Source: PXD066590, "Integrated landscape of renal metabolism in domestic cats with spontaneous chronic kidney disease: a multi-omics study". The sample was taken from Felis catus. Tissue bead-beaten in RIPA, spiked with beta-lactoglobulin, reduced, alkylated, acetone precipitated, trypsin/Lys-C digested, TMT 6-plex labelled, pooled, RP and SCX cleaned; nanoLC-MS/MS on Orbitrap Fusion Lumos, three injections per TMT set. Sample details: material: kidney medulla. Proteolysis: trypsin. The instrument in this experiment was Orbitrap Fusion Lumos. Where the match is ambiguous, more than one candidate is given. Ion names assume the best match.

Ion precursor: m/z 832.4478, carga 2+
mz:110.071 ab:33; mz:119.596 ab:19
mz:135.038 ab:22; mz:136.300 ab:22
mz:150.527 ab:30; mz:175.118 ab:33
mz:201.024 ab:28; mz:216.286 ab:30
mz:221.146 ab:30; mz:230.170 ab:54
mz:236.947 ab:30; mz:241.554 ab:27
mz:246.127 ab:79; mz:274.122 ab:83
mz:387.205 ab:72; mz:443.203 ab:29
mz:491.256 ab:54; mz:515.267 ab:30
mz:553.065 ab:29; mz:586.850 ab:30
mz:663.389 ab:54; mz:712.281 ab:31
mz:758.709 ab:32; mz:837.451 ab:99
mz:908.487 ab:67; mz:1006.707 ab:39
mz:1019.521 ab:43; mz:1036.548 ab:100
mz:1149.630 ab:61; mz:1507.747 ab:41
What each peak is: 230.170 tag ion, 246.127 a2, 274.122 b2, 387.205 b3, 515.267 b4, 663.389 y4, 837.451 y6, 908.487 y7, 1019.521 y8-NH3, 1036.548 y8, 1149.630 y9
Matches:
  C[+57.0215]LLQIQASSGETK[+229.1629] (99%)
Mods: carbamidomethylation on C1 and a TMT 6/10/11-plex tag on K13
Calculated monoisotopic mass: 1662.8814 Da
Backbone bonds with an ion: 7 of 12
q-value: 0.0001
Protein's organism: Felis catus
Neutral mass: 1662.881 Da
Residues the ladder does not order: C1-L2, G10-K13